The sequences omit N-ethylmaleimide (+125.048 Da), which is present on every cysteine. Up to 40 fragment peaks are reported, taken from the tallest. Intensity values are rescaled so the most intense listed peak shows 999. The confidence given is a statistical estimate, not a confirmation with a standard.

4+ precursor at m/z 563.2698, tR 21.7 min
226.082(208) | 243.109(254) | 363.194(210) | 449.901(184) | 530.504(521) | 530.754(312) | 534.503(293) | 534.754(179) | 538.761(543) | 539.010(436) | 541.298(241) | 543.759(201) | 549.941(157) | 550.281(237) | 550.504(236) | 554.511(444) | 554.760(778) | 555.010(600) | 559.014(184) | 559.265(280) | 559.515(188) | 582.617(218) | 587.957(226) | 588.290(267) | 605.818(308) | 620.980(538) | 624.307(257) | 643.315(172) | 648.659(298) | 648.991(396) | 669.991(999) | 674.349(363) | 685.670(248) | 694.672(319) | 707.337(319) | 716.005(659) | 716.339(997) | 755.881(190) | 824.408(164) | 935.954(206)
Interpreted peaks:
y5++: 363.194
y8++ +IKD: 541.298
y9++ +E: 605.818
y10++ +H: 674.349
y10+++: 449.901
y11++ +Y: 755.881
y12++ +H: 824.408
y12+++: 549.941
y13+++ +N: 587.957
y14+++ +V: 620.980
y15+++ +M[+15.9949]: 669.991
b2 +NQ: 243.109
b2-NH3: 226.082
prec-NH3++++: 559.014
prec-NH3++++ 13C: 559.265
prec-NH3++++ 13C2: 559.515
y13+++ 13C: 588.290
Sequence: NQM[+15.9949]VNHYHEIKDREHQR
Confidence: high, 99%
Share of listed intensity explained: 36%
Cleavages seen: 9 of 16
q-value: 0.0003
From protein: Eukaryotic translation initiation factor 3 subunit A (eIF3a, Q9VN25)
Location: 554-570
Protein's organism: Drosophila melanogaster
Neutral mass: 2249.050 Da
Order not fixed by the main ion series: N1-Q2, I10-D12, R13-R17

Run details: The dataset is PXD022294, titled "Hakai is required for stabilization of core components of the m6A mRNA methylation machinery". Taxonomy: Drosophila melanogaster. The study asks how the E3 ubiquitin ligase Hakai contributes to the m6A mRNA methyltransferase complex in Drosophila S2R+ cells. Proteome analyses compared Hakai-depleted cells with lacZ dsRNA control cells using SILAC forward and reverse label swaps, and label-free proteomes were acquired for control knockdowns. The sample: strain: S2R+; material: cells; genotype: control knockdown (lacZ dsRNA). The protease here was trypsin. Fragmentation was carried out by HCD, with Q Exactive Plus as the instrument.